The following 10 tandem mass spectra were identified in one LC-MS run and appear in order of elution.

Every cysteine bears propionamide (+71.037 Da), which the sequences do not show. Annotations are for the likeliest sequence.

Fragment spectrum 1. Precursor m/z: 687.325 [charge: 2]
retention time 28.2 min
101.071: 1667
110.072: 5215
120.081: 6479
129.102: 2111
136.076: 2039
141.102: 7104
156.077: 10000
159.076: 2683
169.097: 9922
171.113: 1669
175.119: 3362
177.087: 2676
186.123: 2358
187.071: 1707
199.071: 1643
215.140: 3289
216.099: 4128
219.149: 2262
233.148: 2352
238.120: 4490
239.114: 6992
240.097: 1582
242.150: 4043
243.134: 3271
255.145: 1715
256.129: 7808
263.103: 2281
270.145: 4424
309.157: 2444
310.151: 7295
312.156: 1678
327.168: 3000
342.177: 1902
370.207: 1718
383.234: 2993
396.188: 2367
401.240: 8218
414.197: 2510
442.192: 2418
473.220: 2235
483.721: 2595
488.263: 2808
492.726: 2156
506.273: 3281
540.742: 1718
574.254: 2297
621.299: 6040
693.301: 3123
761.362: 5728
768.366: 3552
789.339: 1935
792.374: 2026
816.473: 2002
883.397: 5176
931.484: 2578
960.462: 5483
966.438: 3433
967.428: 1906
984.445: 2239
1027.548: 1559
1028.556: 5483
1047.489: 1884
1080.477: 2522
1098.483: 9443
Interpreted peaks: b10 = 1098.483, b3 = 310.151, b2 = 239.114, imm F = 120.081, b6 = 621.299, imm H = 110.072, b8 = 883.397, b7 = 768.366, b9-H2O = 966.438, b5 = 506.273, b5-H2O = 488.263, y2-H2O = 159.076, y2 = 177.087, b9-H2O^2+ = 483.721, b10-H2O = 1080.477, int. PVDFD = 574.254, b9 = 984.445, b9^2+ = 492.726, y9 = 967.428, b10-H2O^2+ = 540.742, int. PVD = 312.156
Best candidate: THAPVDFDTNVAS [99%]

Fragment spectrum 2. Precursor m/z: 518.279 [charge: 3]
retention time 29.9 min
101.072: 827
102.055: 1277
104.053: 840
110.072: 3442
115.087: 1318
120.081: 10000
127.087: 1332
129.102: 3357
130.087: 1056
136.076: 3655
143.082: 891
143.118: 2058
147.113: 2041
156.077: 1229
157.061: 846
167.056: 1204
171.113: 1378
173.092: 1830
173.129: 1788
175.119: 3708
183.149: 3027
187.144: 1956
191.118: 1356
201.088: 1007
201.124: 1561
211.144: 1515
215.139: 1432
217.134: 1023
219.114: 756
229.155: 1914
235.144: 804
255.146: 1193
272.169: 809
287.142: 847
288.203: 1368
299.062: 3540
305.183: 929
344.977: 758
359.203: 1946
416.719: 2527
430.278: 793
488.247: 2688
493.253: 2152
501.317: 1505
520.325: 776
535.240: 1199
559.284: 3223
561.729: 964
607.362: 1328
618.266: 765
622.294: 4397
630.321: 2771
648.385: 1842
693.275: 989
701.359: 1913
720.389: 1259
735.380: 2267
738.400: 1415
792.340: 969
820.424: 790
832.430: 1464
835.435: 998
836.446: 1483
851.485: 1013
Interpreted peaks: y1 = 175.119, imm H = 110.072, y5 = 559.284, y6 = 630.321, y4 = 488.247, y3 = 359.203, y7 = 701.359, b7 = 738.400, b6 = 607.362, imm E = 102.055, b7-H2O = 720.389, y2-NH3 = 255.146, b8 = 851.485, imm M = 104.053, y2 = 272.169, b5 = 520.325
Best candidate: VVLHASMLAAAESPR with an M+1 precursor [90%]

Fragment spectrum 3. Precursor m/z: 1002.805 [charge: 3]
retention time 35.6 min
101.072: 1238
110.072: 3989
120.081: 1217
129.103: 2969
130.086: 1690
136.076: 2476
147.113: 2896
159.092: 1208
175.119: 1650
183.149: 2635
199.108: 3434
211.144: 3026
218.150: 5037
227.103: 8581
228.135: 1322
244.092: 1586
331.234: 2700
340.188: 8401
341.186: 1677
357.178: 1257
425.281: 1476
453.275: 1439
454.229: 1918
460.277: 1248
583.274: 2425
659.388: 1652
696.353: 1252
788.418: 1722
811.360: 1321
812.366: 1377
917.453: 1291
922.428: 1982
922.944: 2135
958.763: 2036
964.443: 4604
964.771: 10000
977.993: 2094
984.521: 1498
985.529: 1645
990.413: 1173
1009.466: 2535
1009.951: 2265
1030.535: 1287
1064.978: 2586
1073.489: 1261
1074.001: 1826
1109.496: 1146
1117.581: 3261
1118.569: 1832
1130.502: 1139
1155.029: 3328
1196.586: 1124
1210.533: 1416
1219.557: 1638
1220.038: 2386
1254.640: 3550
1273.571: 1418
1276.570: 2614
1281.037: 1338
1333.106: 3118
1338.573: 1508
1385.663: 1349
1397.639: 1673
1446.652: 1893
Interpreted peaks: y24^3+ 13C = 964.771, int. PE = 227.103, b3 = 340.188, y2 = 218.150, y24^3+ = 964.443, imm H = 110.072, y11 = 1254.640, int. PE-CO = 199.108, y19^2+ = 1155.029, y10 = 1117.581, y22^2+ = 1333.106, b2 = 211.144, y1-H2O = 129.103, y1 = 147.113, y3 = 331.234, a2 = 183.149, y21^2+ = 1276.570, y18-NH3^2+ = 1064.978, y17^2+ = 1009.466, imm Y = 136.076, int. PELNE = 583.274, y16^2+ = 922.428, int. PELN = 454.229, y7 = 788.418, y1-NH3 = 130.086, y23^2+ = 1397.639, y20^2+ = 1219.557, int. NE = 244.092, b4 = 453.275, y20-H2O^2+ = 1210.533, y12 = 1385.663, int. LN = 228.135, y8 = 917.453, y9 = 1030.535, y18^2+ = 1073.489, int. ELN = 357.178, b6 = 696.353, y4 = 460.277, imm Q = 101.072
Best candidate: IPELNEYQCGTYHMHSLEEAQEIAK with an M+2 precursor [99%]

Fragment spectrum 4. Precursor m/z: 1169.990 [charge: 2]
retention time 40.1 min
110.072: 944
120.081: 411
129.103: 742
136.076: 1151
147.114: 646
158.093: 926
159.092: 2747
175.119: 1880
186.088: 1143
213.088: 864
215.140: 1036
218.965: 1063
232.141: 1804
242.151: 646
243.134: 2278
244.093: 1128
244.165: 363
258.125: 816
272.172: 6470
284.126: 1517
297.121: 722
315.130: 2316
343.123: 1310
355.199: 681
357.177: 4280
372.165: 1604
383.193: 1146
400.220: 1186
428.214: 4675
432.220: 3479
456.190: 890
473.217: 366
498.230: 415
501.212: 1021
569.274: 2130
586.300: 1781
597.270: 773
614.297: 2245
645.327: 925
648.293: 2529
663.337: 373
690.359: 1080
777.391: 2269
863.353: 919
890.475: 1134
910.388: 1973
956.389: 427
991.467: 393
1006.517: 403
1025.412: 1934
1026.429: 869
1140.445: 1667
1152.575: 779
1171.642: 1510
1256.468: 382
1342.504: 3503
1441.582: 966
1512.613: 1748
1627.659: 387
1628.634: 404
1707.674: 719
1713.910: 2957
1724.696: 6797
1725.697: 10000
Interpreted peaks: y16 13C = 1725.697, y16 = 1724.696, b4 = 428.214, b3 = 357.177, y12 = 1342.504, y4 = 432.220, imm W = 159.092, y6 = 648.293, int. ENA = 315.130, b2 = 243.134, b5 = 614.297, y8 = 910.388, y9 = 1025.412, y1 = 175.119, y2 = 232.141, a5 = 586.300, y14 = 1512.613, y10 = 1140.445, int. NAW = 372.165, int. PDA = 284.126, a4 = 400.220, int. PDAV = 383.193, int. NA = 186.088, int. EN = 244.093, a2 = 215.140, int. ENAW = 501.212, y13 = 1441.582, y1-NH3 = 158.093, int. PD = 213.088, int. AW = 258.125, b5-NH3 = 597.270, int. ENA-H2O = 297.121, y16-NH3 = 1707.674, imm F = 120.081
Best candidate: IENAWPDAVSDDDFDTDAEGR with an M+1 precursor [99%]

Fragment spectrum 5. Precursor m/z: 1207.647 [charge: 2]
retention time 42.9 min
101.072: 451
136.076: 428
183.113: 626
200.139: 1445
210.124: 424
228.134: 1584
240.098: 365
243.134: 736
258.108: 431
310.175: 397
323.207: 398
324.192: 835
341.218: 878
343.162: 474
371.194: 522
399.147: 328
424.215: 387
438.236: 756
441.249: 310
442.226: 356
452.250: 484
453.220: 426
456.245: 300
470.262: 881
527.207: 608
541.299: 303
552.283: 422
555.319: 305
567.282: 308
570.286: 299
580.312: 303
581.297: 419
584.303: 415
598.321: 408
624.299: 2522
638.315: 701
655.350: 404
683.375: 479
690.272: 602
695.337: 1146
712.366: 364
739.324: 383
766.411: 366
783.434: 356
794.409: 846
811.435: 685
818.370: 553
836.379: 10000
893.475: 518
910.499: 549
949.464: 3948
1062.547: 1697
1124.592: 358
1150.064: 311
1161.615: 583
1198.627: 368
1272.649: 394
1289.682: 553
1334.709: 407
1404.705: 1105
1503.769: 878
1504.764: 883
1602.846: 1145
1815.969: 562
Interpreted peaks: y7 = 836.379, y8 = 949.464, y5 = 624.299, y9 = 1062.547, b2 = 228.134, a2 = 200.139, b7-NH3 = 695.337, y14 = 1602.846, y12 = 1404.705, y13 13C = 1504.764, b4 = 470.262, b3 = 341.218, y13 = 1503.769, b8-NH3 = 794.409, b3-NH3 = 324.192, y3 = 438.236, int. LE = 243.134, b6-NH3 = 638.315, b8 = 811.435, int. PDGEQ = 527.207, int. PDGEQY = 690.272, y10 = 1161.615, y17 = 1815.969, y11 = 1289.682, y7-H2O = 818.370, b9 = 910.499, int. LEQ = 371.194, b9-NH3 = 893.475, b4-H2O = 452.250, int. VDQ = 343.162, a1 = 101.072, int. EQ = 258.108, imm Y = 136.076, b2-H2O = 210.124, b5-NH3 = 581.297, b5 = 598.321, b13-NH3 = 1334.709, b3-H2O = 323.207, y2 = 310.175, y11-NH3 = 1272.649, y6 = 739.324, prec-NH3^2+ = 1198.627, int. EQ-H2O = 240.098, b7 = 712.366, b11 = 1124.592, a8 = 783.434, y4 = 567.282, b5-H2O = 580.312, int. DQVI = 456.245
Best candidate: QVLEQGGVVVDQVILPDGEQYK with an M+1 precursor [90%]

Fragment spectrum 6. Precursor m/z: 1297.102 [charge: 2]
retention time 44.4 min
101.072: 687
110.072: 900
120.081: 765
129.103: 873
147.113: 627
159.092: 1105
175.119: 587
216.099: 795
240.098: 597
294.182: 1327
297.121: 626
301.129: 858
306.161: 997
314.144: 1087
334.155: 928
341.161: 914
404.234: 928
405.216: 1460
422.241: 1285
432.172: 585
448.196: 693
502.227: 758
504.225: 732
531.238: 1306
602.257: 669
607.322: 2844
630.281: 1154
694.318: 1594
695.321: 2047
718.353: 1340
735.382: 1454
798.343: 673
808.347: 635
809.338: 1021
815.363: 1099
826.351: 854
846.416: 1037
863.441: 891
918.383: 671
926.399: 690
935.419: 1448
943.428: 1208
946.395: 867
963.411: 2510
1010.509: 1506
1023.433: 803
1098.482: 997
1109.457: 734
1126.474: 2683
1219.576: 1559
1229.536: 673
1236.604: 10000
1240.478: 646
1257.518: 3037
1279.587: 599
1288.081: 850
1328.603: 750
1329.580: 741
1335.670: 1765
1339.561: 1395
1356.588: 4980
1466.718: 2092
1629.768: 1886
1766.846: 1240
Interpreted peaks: y10 = 1236.604, b10 = 1356.588, b9 = 1257.518, y5 = 607.322, b8 = 1126.474, b7 = 963.411, y12 = 1466.718, y13 = 1629.768, y11 = 1335.670, y10-NH3 = 1219.576, y8 = 1010.509, y3-NH3 = 405.216, y6 = 735.382, a7 = 935.419, b10-NH3 = 1339.561, y6-NH3 = 718.353, y2 = 294.182, b4-H2O = 531.238, y3 = 422.241, y14 = 1766.846, imm W = 159.092, int. QQG = 314.144, y7-NH3 = 846.416, b6-NH3 = 809.338, a2 = 306.161, a8 = 1098.482, b2 = 334.155, imm H = 110.072, y7 = 863.441, y1-H2O = 129.103, b7-NH3 = 946.395, int. YH = 301.129, b6 = 826.351, prec-NH3^2+ = 1288.081, int. NT = 216.099, imm F = 120.081, int. PEFQ = 502.227, b8-NH3 = 1109.457, b3 = 448.196, imm Q = 101.072, b9-NH3 = 1240.478, b6-H2O = 808.347, y1 = 147.113, int. HYM = 432.172
Best candidate: WFNTNYHYMVPEFQQGQQFK with an M+1 precursor [99%]

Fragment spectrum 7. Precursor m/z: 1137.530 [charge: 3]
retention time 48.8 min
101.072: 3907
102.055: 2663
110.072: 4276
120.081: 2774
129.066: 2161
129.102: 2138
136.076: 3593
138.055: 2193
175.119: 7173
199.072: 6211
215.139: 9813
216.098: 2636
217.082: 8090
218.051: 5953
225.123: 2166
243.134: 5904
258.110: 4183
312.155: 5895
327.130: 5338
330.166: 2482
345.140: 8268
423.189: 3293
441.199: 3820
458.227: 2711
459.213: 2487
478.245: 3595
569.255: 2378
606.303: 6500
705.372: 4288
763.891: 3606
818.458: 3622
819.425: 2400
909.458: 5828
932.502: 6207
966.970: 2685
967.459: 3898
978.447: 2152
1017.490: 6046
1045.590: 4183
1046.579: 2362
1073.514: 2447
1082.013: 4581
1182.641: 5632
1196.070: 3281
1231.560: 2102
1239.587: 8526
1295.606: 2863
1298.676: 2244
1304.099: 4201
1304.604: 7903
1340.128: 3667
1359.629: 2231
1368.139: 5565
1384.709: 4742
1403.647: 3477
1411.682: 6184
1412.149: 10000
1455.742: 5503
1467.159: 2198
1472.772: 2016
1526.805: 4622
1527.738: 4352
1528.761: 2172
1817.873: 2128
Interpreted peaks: a2 = 215.139, y22^2+ = 1239.587, int. SEQ = 345.140, int. SE = 217.082, y23^2+ 13C = 1304.604, y1 = 175.119, y5 = 606.303, int. SE-H2O = 199.072, y8 = 932.502, y18^2+ = 1017.490, b2 = 243.134, b3-H2O = 312.155, y16^2+ = 909.458, y10 = 1182.641, y25^2+ = 1368.139, y13 = 1455.742, int. SEQ-H2O = 327.130, y12 = 1384.709, y19^2+ = 1082.013, y6 = 705.372, imm H = 110.072, y23^2+ = 1304.099, int. EQ = 258.110, y9 = 1045.590, imm Q = 101.072, b4-H2O = 441.199, y7 = 818.458, y14^2+ = 763.891, y4 = 478.245, imm Y = 136.076, y21^2+ = 1196.070, y23-NH3^2+ = 1295.606, int. LSEQ = 458.227, y17^2+ = 966.970, a1 = 102.055, int. QS = 216.098, b4 = 459.213, b3 = 330.166, y19-NH3^2+ = 1073.514, b5-H2O = 569.255, y25-NH3^2+ = 1359.629, y27-NH3^2+ = 1467.159, b2-H2O = 225.123, int. GA = 129.066
Best candidate: ELSEQSGAESDLETDYQAASDHLNLVQTAMR with an M+2 precursor [99%]

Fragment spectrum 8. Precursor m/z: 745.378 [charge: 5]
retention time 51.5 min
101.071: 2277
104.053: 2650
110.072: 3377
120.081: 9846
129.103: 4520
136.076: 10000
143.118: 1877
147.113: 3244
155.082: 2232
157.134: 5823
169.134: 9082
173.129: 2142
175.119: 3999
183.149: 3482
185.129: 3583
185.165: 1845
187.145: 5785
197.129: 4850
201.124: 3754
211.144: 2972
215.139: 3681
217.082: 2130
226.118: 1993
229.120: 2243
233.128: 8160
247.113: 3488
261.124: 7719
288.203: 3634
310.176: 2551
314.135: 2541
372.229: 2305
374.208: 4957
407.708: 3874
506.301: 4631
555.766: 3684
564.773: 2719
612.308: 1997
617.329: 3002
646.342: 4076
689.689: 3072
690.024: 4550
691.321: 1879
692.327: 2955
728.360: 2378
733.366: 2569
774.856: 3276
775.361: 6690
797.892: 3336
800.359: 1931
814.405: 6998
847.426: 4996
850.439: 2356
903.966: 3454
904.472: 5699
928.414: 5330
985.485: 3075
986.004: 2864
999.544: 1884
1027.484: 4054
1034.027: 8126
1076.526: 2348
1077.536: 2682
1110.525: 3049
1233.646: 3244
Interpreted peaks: imm Y = 136.076, imm F = 120.081, int. PV-CO = 169.134, int. PY-CO = 233.128, y17^2+ = 1034.027, int. PY = 261.124, a2 = 157.134, int. TL-CO = 187.145, y15^2+ 13C = 904.472, b8 = 928.414, y14^2+ = 847.426, int. PYL = 374.208, int. PV = 197.129, y4 = 506.301, y17^3+ 13C = 690.024, y1-H2O = 129.103, b9 = 1027.484, int. VT = 201.124, b10-H2O^2+ = 555.766, int. TL = 215.139, b2 = 185.129, y15^2+ = 903.966, imm H = 110.072, y13^2+ = 797.892, y1 = 147.113, y10 = 1233.646, y16^2+ = 985.485, y17^3+ = 689.689, b10-H2O = 1110.525, y10^2+ = 617.329, b10^2+ = 564.773, imm M = 104.053, y12^2+ = 733.366, y2 = 310.176, int. SEP = 314.135, int. PHYAMK = 728.360, imm Q = 101.071, int. ID = 229.120, int. VT-CO = 173.129, int. SE = 217.082, b11-H2O^2+ = 612.308, b7 = 800.359, y8 = 999.544
Best candidate: AIDDHTFQVTLSEPVPYLVEMTPHYAMKPVYK with an M+3 precursor [99%]

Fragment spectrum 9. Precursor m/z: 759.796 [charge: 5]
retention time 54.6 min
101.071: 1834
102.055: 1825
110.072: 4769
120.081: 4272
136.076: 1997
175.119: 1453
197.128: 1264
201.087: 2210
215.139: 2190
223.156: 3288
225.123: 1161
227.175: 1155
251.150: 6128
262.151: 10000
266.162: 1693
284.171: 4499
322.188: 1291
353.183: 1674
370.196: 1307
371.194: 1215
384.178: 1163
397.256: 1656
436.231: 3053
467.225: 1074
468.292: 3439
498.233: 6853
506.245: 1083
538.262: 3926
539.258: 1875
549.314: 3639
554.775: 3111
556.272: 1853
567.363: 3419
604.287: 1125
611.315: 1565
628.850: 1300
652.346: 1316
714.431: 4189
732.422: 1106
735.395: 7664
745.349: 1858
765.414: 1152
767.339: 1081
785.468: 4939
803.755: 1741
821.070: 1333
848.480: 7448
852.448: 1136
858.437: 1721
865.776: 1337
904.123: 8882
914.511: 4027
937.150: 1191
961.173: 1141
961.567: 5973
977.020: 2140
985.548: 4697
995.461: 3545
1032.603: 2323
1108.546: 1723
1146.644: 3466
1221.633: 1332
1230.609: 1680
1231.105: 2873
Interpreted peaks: b23^3+ = 904.123, b8^2+ = 498.233, b2 = 251.150, y7 = 785.468, imm H = 110.072, y9 = 985.548, y2 = 284.171, imm F = 120.081, y6 = 714.431, y8 = 914.511, b8 = 995.461, y4 = 468.292, y5 = 567.363, a2 = 223.156, b9^2+ = 554.775, y22^2+ 13C = 1231.105, int. AE = 201.087, b16^2+ = 977.020, imm Y = 136.076, imm E = 102.055, b20^3+ = 803.755, b9 = 1108.546, y23^3+ = 858.437, y2-H2O = 266.162, y22^2+ = 1230.609, y3 = 397.256, b10^2+ = 611.315, b22^3+ = 865.776, b10 = 1221.633, b3-H2O = 370.196, int. ALH = 322.188, int. VAEA = 371.194, b24^3+ = 937.150, b6^2+ = 384.178, int. LL = 227.175, b19^3+ = 765.414, b5 = 604.287, int. HRPD = 506.245, b6 = 767.339, int. LHTD = 467.225
Best candidate: HLHTDYLDLLLIHRPDPLMDADDVAEAFVALHK with an M+1 precursor [99%]

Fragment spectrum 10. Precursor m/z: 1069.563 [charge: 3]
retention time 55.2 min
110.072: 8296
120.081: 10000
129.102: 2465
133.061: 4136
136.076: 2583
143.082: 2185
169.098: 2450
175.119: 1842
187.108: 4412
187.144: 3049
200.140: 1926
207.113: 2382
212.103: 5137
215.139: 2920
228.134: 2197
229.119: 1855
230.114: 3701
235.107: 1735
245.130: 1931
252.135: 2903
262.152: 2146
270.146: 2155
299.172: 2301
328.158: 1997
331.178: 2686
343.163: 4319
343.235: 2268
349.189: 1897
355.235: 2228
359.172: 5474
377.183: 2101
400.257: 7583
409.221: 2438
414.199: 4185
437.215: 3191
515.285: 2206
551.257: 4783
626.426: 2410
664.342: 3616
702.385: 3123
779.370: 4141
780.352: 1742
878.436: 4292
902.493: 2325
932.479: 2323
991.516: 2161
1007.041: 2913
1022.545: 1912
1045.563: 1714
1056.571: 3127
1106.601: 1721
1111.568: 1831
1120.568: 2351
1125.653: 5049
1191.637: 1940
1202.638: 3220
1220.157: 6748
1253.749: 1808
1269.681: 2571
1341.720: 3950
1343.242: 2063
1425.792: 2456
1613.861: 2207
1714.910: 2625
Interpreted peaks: imm F = 120.081, y4 = 400.257, y25^2+ = 1220.157, b4-H2O = 359.172, b3-H2O = 212.103, y11 = 1125.653, y28^2+ = 1341.720, b3 = 230.114, y21^2+ = 1056.571, y20^2+ = 1007.041, y17 = 1714.910, y26^2+ = 1269.681, y1-H2O = 129.102, y14 = 1425.792, y6 = 626.426, int. VAQ = 299.172, y3 = 343.235, y16 = 1613.861, b2 = 143.082, b4 = 377.183, y24^2+ = 1191.637, a4 = 349.189, y12 = 1253.749
Best candidate: AASFFGSVGGNVVAQVTGMGDKPSLSDLIGPVK with an M+1 precursor [99%]

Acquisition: The proteins underwent trypsin digestion. Note that the instrument was Q Exactive.